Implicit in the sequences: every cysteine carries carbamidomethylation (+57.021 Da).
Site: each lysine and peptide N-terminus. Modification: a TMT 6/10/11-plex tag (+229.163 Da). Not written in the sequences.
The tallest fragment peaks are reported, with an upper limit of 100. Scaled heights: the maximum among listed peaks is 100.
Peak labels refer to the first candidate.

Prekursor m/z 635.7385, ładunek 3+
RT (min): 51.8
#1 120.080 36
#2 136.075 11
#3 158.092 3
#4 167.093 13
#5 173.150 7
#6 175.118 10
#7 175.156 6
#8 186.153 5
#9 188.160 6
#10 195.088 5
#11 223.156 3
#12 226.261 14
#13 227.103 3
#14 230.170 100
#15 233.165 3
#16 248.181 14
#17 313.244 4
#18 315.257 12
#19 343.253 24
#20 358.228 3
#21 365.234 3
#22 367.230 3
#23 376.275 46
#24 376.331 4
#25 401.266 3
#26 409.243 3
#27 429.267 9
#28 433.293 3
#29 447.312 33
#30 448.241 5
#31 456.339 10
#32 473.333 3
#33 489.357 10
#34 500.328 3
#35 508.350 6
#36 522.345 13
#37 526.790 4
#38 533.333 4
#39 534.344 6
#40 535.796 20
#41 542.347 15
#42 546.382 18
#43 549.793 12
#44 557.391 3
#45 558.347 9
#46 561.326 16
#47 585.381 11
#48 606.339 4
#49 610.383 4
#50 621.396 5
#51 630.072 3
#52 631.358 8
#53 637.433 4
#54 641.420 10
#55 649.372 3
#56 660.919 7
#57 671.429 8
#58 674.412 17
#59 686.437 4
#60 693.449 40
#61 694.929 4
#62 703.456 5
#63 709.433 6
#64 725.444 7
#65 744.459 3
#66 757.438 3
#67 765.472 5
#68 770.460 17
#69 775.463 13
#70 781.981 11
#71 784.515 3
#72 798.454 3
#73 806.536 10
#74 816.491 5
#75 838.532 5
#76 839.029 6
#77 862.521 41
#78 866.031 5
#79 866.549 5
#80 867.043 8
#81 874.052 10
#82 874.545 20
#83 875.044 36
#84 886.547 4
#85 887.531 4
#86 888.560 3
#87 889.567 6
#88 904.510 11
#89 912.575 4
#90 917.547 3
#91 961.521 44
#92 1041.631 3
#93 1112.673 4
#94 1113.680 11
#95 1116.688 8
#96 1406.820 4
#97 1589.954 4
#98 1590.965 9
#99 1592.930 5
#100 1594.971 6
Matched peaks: 376.275 -> y1+ +K, 489.357 -> y2+ +L, 765.472 -> y4+ +EF, 862.521 -> y5+ +P, 660.919 -> y7++ +TK, 725.444 -> y8++ +E, 781.981 -> y9++ +L, 343.253 -> b1+ +L, 456.339 -> b2+ +L, 585.381 -> b3+ +E, 686.437 -> b4+ +T, 522.345 -> b5++ +K, 315.257 -> a1+, 557.391 -> a3+, 630.072 -> p-NH3+++, 120.080 -> imm(F), 230.170 -> intact tag
Peptide call: LLETKPEFLK (prob. 99%)
Monoisotopic mass: 1904.1955 Da
Intensity explained: 33%
Source protein: Rho GTPase-activating protein 35 (ARHGAP35, Q9NRY4)
Position in protein: 369-378

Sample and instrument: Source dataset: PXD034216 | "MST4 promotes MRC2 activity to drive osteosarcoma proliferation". organism=Homo sapiens. Sample conditions: strain: SaOS-2; material: osteosarcoma cells; tmt mix: MST4 overexpression and empty vector control, three replicates each. Enzymatic digestion was performed using trypsin. The instrument was Orbitrap Fusion, and the fragmentation method was HCD.